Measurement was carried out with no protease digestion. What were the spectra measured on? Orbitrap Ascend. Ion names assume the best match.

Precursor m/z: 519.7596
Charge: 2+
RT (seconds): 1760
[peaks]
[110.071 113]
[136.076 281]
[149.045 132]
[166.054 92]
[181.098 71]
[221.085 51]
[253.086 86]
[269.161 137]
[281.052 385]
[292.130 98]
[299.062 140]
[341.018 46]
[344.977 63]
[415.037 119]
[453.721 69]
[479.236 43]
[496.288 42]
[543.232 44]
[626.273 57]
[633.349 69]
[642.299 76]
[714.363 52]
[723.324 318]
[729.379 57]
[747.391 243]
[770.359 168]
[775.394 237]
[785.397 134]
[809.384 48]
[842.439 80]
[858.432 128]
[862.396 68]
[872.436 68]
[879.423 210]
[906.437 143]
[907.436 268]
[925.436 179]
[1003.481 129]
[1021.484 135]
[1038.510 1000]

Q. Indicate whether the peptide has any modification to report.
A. None to report.

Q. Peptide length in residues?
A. 8 residues.

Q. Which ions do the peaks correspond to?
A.
mz,ion
269.161,y2
496.288,y4
633.349,y5
747.391,y6
292.130,b2
543.232,b4
642.299,b5
770.359,b6
1038.510,prec
479.236,int(QNHV)
110.071,immonium H
136.076,immonium Y

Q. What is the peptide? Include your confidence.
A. YQNHVQHL
Est. probability: 0.99
Likely also present: MPSRELASM[Oxidation]/2 at m/z 519.24, with y1 166.054, y2 253.086, b6 714.363, b7 785.397, y7 809.384, b8 872.436, y8 906.437